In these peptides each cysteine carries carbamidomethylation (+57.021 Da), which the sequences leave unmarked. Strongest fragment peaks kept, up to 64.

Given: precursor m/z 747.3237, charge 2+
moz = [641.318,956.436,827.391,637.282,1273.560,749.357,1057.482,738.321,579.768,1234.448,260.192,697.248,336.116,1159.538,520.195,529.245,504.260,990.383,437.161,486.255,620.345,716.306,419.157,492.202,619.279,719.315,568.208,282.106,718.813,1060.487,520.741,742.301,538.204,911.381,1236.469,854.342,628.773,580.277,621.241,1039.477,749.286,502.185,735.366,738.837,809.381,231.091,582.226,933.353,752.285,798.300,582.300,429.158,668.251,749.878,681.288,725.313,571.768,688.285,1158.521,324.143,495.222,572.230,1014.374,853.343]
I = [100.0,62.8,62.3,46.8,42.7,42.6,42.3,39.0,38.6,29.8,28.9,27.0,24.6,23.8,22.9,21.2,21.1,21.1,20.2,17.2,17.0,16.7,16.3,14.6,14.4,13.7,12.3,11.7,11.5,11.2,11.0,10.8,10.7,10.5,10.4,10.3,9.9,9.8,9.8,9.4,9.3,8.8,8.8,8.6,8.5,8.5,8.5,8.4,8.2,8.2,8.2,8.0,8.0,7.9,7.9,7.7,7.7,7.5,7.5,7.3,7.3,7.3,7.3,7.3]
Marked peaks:
* 260.192 = y2
* 504.260 = y4
* 641.318 = y5
* 827.391 = y6
* 956.436 = y7
* 1057.482 = y8
* 529.245 = y8++
* 1158.521 = y9
* 579.768 = y9++
* 1273.560 = y10
* 637.282 = y10++
* 718.813 = y11++
* 336.116 = b3
* 437.161 = b4
* 538.204 = b5
* 990.383 = b8
* 1234.448 = b10
* 486.255 = y4-H2O
* 809.381 = y6-H2O
* 1039.477 = y8-H2O
* 628.773 = y10-NH3++
* 520.195 = b5-H2O
* 738.321 = precursor-H2O++
* 324.143 = int WH
* 568.208 = int WHED
* 582.226 = int EWHE
* 719.315 = y11++ iso1
Sequence: GYDTTEWHEDLK (very strong)
Elemental formula: C66H92N16O24 | Precursor error: -9.5 ppm | Backbone bonds with an ion: 9 of 11 | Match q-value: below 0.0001 | Measured neutral mass: 1492.633 Da | Order taken from the database: E9-D10, L11-K12

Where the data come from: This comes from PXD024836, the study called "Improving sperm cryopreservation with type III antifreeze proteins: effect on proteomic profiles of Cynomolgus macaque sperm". Experimental condition: organism: Macaca fascicularis; material: sperm. enzyme=trypsin. Instrument | timsTOF Pro.